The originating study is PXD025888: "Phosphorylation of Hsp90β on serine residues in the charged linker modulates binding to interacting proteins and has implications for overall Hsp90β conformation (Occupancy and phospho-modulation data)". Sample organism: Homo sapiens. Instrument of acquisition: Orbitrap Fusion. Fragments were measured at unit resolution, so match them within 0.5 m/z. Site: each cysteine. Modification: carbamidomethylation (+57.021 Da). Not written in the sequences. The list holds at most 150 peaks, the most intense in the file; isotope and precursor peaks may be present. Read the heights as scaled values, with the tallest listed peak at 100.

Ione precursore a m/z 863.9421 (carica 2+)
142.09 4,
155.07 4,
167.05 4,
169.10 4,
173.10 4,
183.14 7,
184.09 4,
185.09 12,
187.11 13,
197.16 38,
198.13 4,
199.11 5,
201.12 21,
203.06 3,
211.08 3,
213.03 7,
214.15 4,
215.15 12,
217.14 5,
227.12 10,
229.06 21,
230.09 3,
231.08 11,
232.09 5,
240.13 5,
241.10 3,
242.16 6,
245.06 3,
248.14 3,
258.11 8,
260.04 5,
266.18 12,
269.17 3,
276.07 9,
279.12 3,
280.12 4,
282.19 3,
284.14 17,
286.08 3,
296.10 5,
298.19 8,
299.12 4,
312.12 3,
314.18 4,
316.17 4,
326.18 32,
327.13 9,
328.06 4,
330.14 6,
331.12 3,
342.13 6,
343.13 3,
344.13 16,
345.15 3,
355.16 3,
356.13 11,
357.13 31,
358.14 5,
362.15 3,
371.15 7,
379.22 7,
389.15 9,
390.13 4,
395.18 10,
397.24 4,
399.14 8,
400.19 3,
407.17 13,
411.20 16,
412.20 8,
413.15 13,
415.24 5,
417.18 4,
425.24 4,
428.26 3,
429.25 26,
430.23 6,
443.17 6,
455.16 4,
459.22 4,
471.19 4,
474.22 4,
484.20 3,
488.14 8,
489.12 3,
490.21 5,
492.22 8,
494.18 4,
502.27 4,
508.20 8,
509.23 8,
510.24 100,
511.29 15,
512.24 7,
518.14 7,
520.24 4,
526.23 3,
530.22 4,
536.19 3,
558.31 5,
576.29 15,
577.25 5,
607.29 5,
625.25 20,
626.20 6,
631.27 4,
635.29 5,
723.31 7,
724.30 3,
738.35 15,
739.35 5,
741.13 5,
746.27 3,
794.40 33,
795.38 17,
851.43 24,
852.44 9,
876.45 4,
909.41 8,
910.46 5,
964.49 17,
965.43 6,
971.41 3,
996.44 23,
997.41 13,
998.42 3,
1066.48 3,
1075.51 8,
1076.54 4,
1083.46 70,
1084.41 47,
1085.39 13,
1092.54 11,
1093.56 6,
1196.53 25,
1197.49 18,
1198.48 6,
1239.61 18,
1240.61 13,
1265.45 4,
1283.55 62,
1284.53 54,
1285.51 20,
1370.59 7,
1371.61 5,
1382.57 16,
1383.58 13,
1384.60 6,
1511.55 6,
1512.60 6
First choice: VEQMFQILLDPEEK[Label:13C(6)15N(2)] [99%]
Modified residues: a heavy SILAC label on K14 | Formula: C71[13C]6H123N15[15N]2O25S | Calculated mass: 1725.8739 Da | Error: -2.4 ppm | Share of listed intensity explained: 30% | Bonds covered: 12 of 13 | Species: Homo sapiens
Fragment ions: 510.24 y4, 357.13 b3, 851.43 y7, 201.12 a2, 229.06 b2, 625.25 y5, 1239.61 y10, 284.14 y2, 964.49 y8, 738.35 y6, 511.29 y4 iso1, 1240.61 y10 iso1, 413.15 y3, 266.18 y2-H2O, 1092.54 y9, 395.18 y3-H2O, 852.44 y7 iso1, 488.14 b4, 492.22 y4-H2O, 1075.51 y9-NH3, 1370.59 y11, 626.20 y5 iso1, 1093.56 y9 iso1, 965.43 y8 iso1, 358.14 b3 iso1, 1371.61 y11 iso1, 739.35 y6 iso1, 635.29 b5, 155.07 y1, 471.19 b4-NH3, 1076.54 y9-NH3 iso1, 876.45 b7, 211.08 b2-H2O, 746.27 b6-NH3, 971.41 b8-H2O, 489.12 b4 iso1